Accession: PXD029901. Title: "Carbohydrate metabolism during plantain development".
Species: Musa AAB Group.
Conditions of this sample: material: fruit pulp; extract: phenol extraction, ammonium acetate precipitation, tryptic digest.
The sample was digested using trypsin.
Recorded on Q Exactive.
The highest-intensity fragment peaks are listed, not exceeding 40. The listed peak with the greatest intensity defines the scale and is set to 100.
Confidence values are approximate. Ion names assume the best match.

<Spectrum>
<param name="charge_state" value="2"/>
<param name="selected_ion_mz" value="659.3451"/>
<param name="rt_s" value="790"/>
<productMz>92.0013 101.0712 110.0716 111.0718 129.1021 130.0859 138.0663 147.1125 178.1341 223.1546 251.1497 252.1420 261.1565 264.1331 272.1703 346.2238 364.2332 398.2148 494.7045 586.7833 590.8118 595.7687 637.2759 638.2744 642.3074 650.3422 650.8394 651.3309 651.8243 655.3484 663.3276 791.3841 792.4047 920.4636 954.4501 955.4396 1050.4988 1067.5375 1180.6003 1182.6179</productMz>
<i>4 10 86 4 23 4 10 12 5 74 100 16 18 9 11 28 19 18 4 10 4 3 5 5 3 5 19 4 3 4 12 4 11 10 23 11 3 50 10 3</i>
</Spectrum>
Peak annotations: 251.1497 = b2 | 110.0716 = immonium H | 223.1546 = a2 | 1067.5375 = y8 | 346.2238 = b3-H2O | 954.4501 = y7 | 129.1021 = y1-H2O | 650.8394 = prec-NH3++ | 364.2332 = b3 | 398.2148 = y3 | 261.1565 = y2 | 147.1125 = y1 | 663.3276 = y5 | 792.4047 = b6 | 1180.6003 = y9 | 101.0712 = immonium Q | 920.4636 = b7 | 650.3422 = prec-H2O++ | 791.3841 = y6 | 655.3484 = b5 | 130.0859 = y1-NH3 | 590.8118 = y9++ | 1050.4988 = y8-NH3
Best candidate: HLIYQHQHNK - confident, 99%
PTMs: none | Formula: C59H88N20O15 | Calculated mass: 1316.6738 Da | Precursor error: +1.4 ppm | Bond coverage: 9 of 9 | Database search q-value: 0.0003